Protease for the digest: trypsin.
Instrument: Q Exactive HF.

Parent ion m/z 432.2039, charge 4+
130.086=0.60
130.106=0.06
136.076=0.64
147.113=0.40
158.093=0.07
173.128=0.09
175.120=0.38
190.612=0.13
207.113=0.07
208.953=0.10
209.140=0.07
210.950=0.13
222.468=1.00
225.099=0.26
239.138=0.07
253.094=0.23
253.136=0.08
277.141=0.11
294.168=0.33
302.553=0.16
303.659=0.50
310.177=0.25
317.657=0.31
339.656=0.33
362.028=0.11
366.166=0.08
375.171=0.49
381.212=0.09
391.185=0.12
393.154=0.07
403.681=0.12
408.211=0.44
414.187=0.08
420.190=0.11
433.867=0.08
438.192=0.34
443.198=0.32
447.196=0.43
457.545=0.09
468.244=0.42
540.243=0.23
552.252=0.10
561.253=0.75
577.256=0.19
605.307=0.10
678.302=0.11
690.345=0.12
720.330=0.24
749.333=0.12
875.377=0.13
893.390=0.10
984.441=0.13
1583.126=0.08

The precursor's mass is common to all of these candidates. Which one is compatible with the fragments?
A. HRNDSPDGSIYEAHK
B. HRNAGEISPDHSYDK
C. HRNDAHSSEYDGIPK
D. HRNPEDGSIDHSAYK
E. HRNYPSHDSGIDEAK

Option D. Matched b and y ion counts: 4 for A, 3 for B, 4 for C, 17 for D and 3 for E.

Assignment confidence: confident, 99%
Annotated peaks: 561.253 b10²⁺; 136.076 immonium Y; 130.086 y1-NH3; 375.171 b6²⁺; 408.211 b3; 447.196 b8²⁺; 468.244 y4; 147.113 y1; 438.192 b8-H2O²⁺; 294.168 b2; 317.657 b5²⁺; 225.099 internal HS; 310.177 y2; 720.330 y6; 253.094 internal DH; 875.377 b8-H2O; 403.681 b7²⁺; 749.333 b6; 391.185 b3-NH3; 277.141 b2-NH3; 420.190 b11³⁺; 552.252 b10-H2O²⁺; 893.390 b8; 605.307 y5; 381.212 y3; 253.136 b4²⁺; 366.166 b6-H2O²⁺